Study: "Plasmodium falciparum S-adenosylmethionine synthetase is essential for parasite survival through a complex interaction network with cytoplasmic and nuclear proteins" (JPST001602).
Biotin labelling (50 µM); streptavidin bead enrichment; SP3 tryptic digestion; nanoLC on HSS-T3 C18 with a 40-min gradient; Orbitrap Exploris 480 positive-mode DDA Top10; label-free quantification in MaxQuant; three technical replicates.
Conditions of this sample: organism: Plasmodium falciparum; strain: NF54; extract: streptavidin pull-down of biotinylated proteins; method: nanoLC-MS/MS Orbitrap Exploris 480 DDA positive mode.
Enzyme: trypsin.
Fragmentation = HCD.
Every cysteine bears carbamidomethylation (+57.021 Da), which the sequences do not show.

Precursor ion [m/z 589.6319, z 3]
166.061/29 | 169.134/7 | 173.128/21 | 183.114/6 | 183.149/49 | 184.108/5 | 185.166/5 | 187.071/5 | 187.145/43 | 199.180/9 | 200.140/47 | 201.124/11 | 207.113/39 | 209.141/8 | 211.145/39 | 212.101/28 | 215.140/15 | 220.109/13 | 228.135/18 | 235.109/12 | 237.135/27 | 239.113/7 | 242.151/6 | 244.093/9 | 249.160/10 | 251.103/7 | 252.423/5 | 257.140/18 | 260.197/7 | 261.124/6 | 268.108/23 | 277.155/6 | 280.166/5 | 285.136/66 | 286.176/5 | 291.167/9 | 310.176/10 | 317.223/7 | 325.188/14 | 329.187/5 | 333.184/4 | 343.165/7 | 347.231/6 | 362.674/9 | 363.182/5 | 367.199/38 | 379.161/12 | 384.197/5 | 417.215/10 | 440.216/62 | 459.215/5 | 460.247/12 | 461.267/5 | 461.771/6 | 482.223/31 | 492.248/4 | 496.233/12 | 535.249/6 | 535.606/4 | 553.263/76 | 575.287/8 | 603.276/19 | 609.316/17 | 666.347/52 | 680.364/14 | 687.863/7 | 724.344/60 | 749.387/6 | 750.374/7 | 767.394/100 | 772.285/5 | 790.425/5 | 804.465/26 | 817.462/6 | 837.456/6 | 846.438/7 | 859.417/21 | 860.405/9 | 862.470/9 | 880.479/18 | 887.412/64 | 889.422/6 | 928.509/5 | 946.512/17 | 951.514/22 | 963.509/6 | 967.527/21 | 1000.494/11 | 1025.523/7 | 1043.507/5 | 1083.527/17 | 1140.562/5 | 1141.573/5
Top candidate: FHPNIDYLTLADGYK - 0.99
Formula: C83H119N19O24 | Calculated monoisotopic mass: 1765.8675 Da | Bond coverage: 11 of 14 | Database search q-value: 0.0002 | Stretches of unproven order: F1-H2, P3-N4, Y14-K15
Peak annotations: 767.394 = y7, 553.263 = y5, 285.136 = b2, 887.412 = b7, 440.216 = internal PNID, 724.344 = b6, 666.347 = y6, 200.140 = internal NI-CO, 187.145 = internal LT-CO, 367.199 = y3, 482.223 = y4, 859.417 = a7, 603.276 = internal PNIDY, 228.135 = internal NI, 257.140 = a2, 880.479 = y8, 1083.527 = b9-H2O, 609.316 = b5, 215.140 = internal LT, 325.188 = internal PNI, 496.233 = b4, 1000.494 = b8, 310.176 = y2, 249.160 = internal YL-CO, 244.093 = internal ADG, 362.674 = b6(2+), 862.470 = y8-H2O, 343.165 = internal NID, 1025.523 = y9-H2O, 750.374 = y7-NH3, 535.249 = y5-H2O, 749.387 = y7-H2O, 277.155 = internal YL, 384.197 = y7(2+), 1141.573 = y10-H2O 13C, 1140.562 = y10-H2O, 286.176 = internal TLA, 187.071 = internal AD